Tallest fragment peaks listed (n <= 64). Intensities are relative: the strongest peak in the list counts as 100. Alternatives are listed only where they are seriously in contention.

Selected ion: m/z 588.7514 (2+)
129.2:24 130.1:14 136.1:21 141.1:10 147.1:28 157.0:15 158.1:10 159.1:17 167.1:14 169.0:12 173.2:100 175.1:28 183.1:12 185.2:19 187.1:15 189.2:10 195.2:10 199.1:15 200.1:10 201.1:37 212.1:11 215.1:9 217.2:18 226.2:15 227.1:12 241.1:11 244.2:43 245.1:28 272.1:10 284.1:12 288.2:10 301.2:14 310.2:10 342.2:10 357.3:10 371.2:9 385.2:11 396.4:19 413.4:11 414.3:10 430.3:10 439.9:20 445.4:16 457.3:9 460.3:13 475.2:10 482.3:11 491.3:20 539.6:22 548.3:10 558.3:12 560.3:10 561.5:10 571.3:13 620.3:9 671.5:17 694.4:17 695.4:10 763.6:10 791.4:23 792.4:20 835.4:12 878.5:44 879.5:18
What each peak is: nothing assigned
Match: none found
Observed mass: 1175.488 Da

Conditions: organism=Mus musculus. Instrument of acquisition: Orbitrap Fusion Lumos. Fragment masses are of low resolution, good to about 0.5 m/z.